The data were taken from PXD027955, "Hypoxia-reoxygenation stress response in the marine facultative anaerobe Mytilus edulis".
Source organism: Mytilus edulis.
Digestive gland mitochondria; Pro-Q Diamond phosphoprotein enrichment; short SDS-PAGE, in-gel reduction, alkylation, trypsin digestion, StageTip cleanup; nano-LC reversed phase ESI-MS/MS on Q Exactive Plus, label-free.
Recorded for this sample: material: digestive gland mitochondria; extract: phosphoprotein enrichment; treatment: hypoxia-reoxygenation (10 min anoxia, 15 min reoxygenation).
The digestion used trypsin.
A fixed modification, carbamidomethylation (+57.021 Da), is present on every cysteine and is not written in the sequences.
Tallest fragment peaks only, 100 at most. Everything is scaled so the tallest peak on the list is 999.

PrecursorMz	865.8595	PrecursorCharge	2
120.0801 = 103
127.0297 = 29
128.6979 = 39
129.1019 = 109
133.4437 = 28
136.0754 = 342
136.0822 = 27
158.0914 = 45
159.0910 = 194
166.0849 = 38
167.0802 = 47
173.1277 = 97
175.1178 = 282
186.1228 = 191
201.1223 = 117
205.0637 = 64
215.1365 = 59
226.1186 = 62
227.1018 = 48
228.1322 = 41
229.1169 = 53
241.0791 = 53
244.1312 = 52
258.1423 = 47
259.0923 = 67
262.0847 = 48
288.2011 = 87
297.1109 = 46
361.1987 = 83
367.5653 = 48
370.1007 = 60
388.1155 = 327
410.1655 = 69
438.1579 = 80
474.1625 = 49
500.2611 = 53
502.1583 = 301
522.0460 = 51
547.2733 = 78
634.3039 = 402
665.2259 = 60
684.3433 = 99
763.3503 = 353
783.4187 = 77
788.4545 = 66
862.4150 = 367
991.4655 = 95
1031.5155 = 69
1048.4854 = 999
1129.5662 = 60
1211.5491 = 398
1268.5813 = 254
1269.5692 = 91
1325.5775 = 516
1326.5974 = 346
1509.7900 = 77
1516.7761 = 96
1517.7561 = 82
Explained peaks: 175.12 -> y1 +R; 361.20 -> y2 +W; 547.27 -> y3 +W; 634.30 -> y4 +S; 763.35 -> y5 +E; 862.42 -> y6 +V; 991.47 -> y7 +E; 1048.49 -> y8 +G; 1211.55 -> y9 +Y; 1268.58 -> y10 +G; 1325.58 -> y11 +G; 259.09 -> b2 +EE; 158.09 -> y1-NH3; 241.08 -> b2-H2O; 388.12 -> b3-H2O; 502.16 -> b5-H2O; 665.23 -> b6-H2O; 201.12 -> internal-EV-CO; 205.06 -> internal-M[Oxidation]G; 229.12 -> internal-EV; 262.08 -> internal-M[Oxidation]GG; 136.08 -> immonium Y; 159.09 -> immonium W
Best hit: EEM[Oxidation]GGYGEVESWWR (0.99)
Elemental formula: C76H103N19O26S | Share of listed intensity explained: 68% | Bond coverage: 12 of 13 | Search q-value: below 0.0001 | Protein match: Cytochrome c oxidase subunit 1 (COI, P41774) | Order not shown by the fragments: none